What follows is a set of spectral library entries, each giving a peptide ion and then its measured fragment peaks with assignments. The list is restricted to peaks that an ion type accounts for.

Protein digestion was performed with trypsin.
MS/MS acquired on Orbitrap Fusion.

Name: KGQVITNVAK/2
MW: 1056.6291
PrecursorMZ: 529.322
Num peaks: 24
129.1016 100 y(1)-H2O
130.0858 20 y(1)-NH3
147.1122 56 y(1)
186.0871 10 int(GQ)
186.1230 13 b(2)
200.1388 9 y(2)-H2O
218.1493 60 y(2)
285.1546 10 int(GQV)
297.1547 12 b(3)-NH3
314.1825 11 b(3)
362.2129 8 b(7)-H2O 2+
386.2062 9 int(TNVA)
413.2515 14 b(4)
520.8083 57 parent-NH3 2+
526.3381 16 b(5)
532.3088 27 y(5)
645.3920 34 y(6)
741.4265 45 b(7)
744.4595 33 y(7)
823.4688 9 b(8)-NH3
840.4944 41 b(8)
872.5211 21 y(8)
911.5322 32 b(9)
929.5411 100 y(9)
ID confidence: 99%

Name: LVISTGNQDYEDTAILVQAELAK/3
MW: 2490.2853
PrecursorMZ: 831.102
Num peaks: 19
185.1644 32 a(2)
213.1593 38 b(2)
218.1492 10 y(2)
326.2437 20 b(3)
331.2333 12 y(3)
460.2782 17 y(4)
531.3129 20 y(5)
641.3614 9 y(6)-H2O
642.3483 12 y(6)-NH3
659.3740 39 y(6)
758.4413 100 y(7)
871.5263 76 y(8)
928.4747 12 b(9)
984.6083 53 y(9)
1055.6450 20 y(10)
1091.5394 13 b(10)
1220.5865 8 b(11)
1335.6235 8 b(12)
1507.6782 10 b(14)
ID confidence: 99%